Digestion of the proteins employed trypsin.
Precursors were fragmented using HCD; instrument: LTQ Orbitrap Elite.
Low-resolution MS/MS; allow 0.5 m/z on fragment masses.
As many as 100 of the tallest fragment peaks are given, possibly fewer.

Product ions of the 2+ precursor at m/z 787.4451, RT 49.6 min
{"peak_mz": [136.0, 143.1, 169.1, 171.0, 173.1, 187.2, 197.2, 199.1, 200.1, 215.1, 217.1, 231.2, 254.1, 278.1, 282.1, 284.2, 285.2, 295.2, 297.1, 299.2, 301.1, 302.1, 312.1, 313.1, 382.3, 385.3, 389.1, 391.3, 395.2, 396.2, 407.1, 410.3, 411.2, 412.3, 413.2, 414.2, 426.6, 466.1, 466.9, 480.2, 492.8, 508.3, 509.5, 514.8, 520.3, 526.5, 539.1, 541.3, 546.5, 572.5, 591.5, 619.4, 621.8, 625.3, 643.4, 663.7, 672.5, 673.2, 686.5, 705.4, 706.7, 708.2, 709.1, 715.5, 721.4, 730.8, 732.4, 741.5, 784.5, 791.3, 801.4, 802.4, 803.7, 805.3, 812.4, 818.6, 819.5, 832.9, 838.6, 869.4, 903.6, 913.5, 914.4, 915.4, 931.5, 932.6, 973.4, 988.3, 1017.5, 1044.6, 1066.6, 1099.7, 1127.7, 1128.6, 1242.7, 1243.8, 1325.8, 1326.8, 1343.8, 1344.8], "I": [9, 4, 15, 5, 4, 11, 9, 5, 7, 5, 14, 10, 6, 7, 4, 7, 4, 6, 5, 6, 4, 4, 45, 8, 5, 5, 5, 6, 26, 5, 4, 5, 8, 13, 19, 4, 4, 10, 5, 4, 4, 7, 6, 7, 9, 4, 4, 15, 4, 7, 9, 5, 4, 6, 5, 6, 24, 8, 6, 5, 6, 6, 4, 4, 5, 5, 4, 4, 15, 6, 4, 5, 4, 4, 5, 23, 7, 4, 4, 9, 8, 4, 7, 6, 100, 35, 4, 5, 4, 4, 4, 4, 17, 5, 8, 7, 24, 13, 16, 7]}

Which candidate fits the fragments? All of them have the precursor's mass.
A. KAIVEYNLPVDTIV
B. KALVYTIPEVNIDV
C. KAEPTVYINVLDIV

Candidate A. Matching the b and y ions to the spectrum gives 16 for A, 5 for B and 7 for C.

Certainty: 0.99
Matched peaks: 231.2 y2, 643.4 y6, 200.1 b2, 412.3 b4, 541.3 b5, 818.6 b7, 931.5 b8, 1127.7 b10, 1242.7 b11, 1343.8 b12, 672.5 b12 2+, 625.3 y6-H2O, 295.2 b3-H2O, 395.2 b4-NH3, 801.4 b7-NH3, 913.5 b8-H2O, 1325.8 b12-H2O, 903.6 a8, 1099.7 a10, 136.0 immonium Y, 396.2 b4-NH3 M+1, 819.5 b7 M+1, 932.6 b8 M+1, 1128.6 b10 M+1, 1243.8 b11 M+1, 1326.8 b12-H2O M+1, 1344.8 b12 M+1